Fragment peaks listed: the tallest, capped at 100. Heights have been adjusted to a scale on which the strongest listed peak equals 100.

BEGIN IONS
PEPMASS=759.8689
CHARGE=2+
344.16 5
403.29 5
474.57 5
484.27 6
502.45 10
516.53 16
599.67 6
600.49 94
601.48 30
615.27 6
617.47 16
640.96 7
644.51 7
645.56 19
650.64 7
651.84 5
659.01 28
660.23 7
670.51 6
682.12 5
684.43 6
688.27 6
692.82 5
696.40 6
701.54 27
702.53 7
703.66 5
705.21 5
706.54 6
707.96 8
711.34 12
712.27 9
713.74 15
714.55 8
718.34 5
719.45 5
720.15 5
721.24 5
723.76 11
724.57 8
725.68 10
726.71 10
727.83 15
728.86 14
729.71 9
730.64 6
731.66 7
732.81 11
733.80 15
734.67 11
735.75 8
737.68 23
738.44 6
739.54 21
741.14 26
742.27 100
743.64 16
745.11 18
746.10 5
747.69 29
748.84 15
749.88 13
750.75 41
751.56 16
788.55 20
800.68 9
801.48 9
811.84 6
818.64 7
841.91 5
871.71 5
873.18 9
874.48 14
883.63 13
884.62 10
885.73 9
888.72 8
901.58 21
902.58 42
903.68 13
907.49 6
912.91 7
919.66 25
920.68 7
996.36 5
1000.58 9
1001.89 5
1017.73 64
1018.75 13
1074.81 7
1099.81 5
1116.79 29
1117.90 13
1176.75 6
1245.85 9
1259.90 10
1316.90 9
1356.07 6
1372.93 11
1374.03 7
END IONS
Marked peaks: {"600.49": "y5", "701.54": "y6 +T", "788.55": "y7 +S", "902.58": "y8 +N", "1017.73": "y9 +D", "1116.79": "y10 +V", "1245.85": "y11 +E", "1316.90": "y12 +A", "659.01": "y12++", "403.29": "b4", "502.45": "b5 +V", "617.47": "b6 +D", "818.64": "b8 +NS", "919.66": "b9 +T", "684.43": "y6-NH3", "1000.58": "y9-NH3", "901.58": "b9-H2O", "750.75": "precursor-H2O++", "601.48": "y5 iso1", "702.53": "y6 iso1", "903.68": "y8 iso1", "920.68": "b9 iso1", "1018.75": "y9 iso1", "1117.90": "y10 iso1"}
Hits:
#1 TTAEVDNSTPENLK	99%
PTMs: none | Formula: C62H103N17O27 | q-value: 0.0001 | Precursor neutral mass: 1517.723 Da

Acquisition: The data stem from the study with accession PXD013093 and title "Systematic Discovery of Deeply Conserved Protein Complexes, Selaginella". Derived from Selaginella moellendorffii. Proteins were digested with trypsin. These spectra were measured on Orbitrap Fusion Lumos. Fragment m/z values are accurate only to about 0.5.